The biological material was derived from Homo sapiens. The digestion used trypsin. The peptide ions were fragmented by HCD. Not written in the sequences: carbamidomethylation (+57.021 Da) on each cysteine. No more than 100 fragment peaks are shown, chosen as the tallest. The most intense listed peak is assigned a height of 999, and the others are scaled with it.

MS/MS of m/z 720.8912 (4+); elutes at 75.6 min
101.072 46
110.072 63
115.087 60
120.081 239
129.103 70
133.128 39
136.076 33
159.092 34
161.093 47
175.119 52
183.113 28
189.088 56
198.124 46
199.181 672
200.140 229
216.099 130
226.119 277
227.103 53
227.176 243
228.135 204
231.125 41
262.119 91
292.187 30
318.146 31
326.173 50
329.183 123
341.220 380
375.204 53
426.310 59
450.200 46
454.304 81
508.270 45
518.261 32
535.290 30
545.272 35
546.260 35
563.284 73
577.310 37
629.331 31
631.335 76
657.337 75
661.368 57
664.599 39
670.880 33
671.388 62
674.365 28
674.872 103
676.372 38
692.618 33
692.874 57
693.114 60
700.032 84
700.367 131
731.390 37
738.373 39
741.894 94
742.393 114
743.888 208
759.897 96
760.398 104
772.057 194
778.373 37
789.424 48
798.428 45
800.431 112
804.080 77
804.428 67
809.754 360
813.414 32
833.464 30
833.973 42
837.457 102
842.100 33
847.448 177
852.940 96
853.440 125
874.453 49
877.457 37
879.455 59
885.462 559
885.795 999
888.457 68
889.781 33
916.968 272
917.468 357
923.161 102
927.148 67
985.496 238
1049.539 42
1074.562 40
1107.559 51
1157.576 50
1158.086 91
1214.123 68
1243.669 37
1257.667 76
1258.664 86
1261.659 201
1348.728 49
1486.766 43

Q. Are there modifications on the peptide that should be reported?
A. No modification to report.

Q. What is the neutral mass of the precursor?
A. 2879.536 Da, where the mass equals 4 times (m/z − 1.00728).

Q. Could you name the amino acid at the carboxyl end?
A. Arginine, i.e. R.

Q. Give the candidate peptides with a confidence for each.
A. IINILTDKHGAWGNSAVSRPLEFWR [confident]

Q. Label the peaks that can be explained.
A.
y1 +R 175.119
y3 +FW 508.270
y6 +PLE 847.448
y11++ 674.365
y12++ +N 731.390
y13++ +G 759.897
y14++ +W 852.940
y15++ +A 888.457
y16++ +G 916.968
y17++ +H 985.496
y17+++ 657.337
y18++ +K 1049.539
y18+++ 700.032
y19+++ +D 738.373
y20++ +T 1157.576
y20+++ 772.057
y21++ +L 1214.123
y21+++ 809.754
y23+++ +NI 885.462
y24+++ +I 923.161
y24++++ 692.618
b2 +II 227.176
b3 +N 341.220
b4 +I 454.304
y10-NH3 1243.669
y15-H2O++ 879.455
y22-H2O++ 1261.659
a2 199.181
a4 426.310
int IN-CO 200.140
int IN 228.135
imm H 110.072
imm F 120.081
imm W 159.092
y24++++ 13C 692.874
y18+++ 13C 700.367
y13++ 13C 760.398
y14++ 13C 853.440
y23+++ 13C 885.795
y16++ 13C 917.468
y20++ 13C 1158.086